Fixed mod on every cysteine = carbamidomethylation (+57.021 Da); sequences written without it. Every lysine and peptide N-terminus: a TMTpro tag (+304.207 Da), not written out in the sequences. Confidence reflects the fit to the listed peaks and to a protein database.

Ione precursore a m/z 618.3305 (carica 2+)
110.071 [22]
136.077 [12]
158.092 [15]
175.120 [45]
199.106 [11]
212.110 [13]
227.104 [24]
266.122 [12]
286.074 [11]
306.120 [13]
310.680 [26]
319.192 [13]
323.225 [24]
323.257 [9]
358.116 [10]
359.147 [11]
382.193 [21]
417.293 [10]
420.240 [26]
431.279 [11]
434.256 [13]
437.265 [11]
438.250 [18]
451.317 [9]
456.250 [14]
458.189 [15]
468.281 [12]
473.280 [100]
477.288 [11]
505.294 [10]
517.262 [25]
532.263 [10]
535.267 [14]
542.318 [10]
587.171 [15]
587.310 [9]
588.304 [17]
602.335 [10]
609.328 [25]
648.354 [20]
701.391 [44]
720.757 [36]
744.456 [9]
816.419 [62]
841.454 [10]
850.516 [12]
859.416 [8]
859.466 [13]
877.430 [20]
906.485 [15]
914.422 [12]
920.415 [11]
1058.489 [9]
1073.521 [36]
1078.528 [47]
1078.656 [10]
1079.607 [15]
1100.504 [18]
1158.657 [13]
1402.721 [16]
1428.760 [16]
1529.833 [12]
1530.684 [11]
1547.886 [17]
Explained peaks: 158.092 y1-NH3, 175.120 y1, 420.240 b1, 456.250 y4-NH3, 458.189 DIDN internal, 473.280 y4, 517.262 b2-H2O, 535.267 b2, 588.304 y5, 609.328 prec-H2O^2, 648.354 b3, 701.391 y6, 816.419 y7, 859.416 b5-H2O, 877.430 b5
Suggested sequence: DDIDNIAR (99%)
PTMs: only the fixed ones | Precursor error: -1.1 ppm | Cleavages seen: 6 of 7 | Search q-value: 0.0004 | Protein: SWI/SNF-related matrix-associated actin-dependent regulator of chromatin subfamily A member 1 (SMARCA1, P28370) | Taxon: Homo sapiens | Precursor neutral mass: 1234.646 Da | Order not shown by the fragments: I6-A7

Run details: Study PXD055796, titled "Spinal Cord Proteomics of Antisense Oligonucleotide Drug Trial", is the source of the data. The material is from Homo sapiens. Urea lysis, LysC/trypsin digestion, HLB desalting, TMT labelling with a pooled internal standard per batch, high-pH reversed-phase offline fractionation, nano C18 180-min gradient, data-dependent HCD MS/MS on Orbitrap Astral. Conditions of this sample: run type: fraction series; material: spinal cord tissue; extract: high-pH reversed-phase peptide fraction; fraction: 28. The peptides come from proteins digested with trypsin. Run on Orbitrap Astral, fragmented with HCD.